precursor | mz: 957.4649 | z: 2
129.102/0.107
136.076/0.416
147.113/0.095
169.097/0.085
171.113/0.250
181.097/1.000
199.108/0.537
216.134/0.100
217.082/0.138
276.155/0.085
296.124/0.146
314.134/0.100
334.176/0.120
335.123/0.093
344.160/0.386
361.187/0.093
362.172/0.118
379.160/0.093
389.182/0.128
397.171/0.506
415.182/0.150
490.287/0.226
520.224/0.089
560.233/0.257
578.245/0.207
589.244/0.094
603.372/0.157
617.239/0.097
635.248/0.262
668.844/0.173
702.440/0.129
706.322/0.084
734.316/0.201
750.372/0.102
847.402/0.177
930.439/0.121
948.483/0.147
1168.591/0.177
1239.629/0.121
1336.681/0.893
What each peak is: 147.11 = y1, 276.16 = y2, 490.29 = y4, 603.37 = y5, 702.44 = y6, 1168.59 = y10, 1239.63 = y11, 1336.68 = y12, 668.84 = y12^2, 750.37 = y13^2, 217.08 = b2, 314.13 = b3, 415.18 = b4, 578.25 = b5, 129.10 = y1-H2O, 296.12 = b3-H2O, 397.17 = b4-H2O, 560.23 = b5-H2O, 169.10 = internal PA, 171.11 = internal PT-CO, 181.10 = internal PT-H2O, 199.11 = internal PT, 344.16 = internal PTY-H2O, 362.17 = internal PTY, 389.18 = internal YPAG, 520.22 = internal PAGYM, 635.25 = internal PAGYMD, 136.08 = imm. Y
Peptide: TDPTYPAGYMDVITLEK
Match probability: 99%
PTMs: none
Molecular formula: C86H132N18O29S
Bonds covered: 11 of 16
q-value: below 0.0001
Species: Drosophila melanogaster
Measured neutral mass: 1912.915 Da
Order not fixed by the main ion series: T1-D2, G8-D11, T14-L15

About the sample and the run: This sample is of Drosophila melanogaster origin. Digestion of the proteins employed trypsin. Fragmentation was carried out by HCD, with Q Exactive as the instrument.